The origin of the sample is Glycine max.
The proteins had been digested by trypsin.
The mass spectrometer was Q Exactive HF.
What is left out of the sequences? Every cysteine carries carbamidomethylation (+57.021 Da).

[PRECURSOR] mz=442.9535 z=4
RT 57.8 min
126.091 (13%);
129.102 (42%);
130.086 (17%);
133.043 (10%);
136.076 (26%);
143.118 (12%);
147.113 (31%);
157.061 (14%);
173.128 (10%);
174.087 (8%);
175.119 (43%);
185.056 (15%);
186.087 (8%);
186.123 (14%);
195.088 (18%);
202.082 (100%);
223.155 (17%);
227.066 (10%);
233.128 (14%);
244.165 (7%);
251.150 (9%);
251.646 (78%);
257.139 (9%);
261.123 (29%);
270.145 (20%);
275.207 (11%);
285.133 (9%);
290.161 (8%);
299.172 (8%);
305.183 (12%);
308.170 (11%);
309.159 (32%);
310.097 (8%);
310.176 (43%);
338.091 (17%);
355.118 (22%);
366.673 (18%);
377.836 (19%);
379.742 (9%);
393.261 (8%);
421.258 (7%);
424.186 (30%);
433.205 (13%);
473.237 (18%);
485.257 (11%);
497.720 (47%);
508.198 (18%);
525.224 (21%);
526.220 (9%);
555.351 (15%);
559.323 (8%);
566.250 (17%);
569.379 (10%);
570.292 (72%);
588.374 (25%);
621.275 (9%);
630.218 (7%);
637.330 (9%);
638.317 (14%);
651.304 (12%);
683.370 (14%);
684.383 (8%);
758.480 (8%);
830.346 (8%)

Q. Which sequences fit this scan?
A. CGHIGIHFDDDGNRR (confident)

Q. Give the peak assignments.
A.
251.646  y(4)²⁺
497.720  y(8)²⁺
175.119  y(1)
309.159  y(5)²⁺
424.186  y(7)²⁺
355.118  b(3)
525.224  b(5)
377.836  y(9)³⁺
366.673  y(6)²⁺
566.250  y(9)²⁺
651.304  y(11)²⁺
485.257  y(4)-NH3
308.170  internal GHI
133.043  a(1)
830.346  y(7)-NH3
421.258  internal HIGI